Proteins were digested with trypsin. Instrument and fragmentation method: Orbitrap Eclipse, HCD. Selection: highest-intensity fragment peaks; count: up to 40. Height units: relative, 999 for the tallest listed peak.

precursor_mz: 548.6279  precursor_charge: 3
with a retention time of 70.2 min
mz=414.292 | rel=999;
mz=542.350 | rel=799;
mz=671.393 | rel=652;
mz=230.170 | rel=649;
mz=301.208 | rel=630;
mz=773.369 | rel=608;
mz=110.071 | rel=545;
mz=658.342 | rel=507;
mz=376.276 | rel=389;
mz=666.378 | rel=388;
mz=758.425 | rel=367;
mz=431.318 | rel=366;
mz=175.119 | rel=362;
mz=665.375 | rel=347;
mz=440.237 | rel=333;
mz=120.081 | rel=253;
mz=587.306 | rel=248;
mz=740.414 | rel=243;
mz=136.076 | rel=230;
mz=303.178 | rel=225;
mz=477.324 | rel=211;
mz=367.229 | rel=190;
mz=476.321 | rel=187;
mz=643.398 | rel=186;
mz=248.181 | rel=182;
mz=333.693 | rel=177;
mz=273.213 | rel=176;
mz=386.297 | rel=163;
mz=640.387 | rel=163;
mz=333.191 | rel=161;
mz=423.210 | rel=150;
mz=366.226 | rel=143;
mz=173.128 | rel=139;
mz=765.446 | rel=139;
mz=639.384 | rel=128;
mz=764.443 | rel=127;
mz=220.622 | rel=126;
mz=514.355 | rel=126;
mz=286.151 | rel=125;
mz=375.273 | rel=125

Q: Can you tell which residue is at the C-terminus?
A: Arginine [R].

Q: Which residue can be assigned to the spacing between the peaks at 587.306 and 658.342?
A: The distance between the peaks is 71.036, which fits the residue mass of alanine (A), 71.037.

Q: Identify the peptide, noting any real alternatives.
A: [+229.1629]-ALQESIDAFHQR
Estimated probability: 99%
Other possibilities: n/a

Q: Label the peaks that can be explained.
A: {"imm H": 110.071, "imm F": 120.081, "y1": 175.119, "y3 2+": 220.622, "intact tag": 230.170, "a1": 273.213, "y2-NH3": 286.151, "b1": 301.208, "y2": 303.178, "a2": 386.297, "b2": 414.292, "y3-NH3": 423.210, "y3": 440.237, "a3": 514.355, "b3": 542.350, "y4": 587.306, "a4": 643.398, "y5": 658.342, "b4": 671.393, "b5-H2O": 740.414, "b5": 758.425, "y6": 773.369}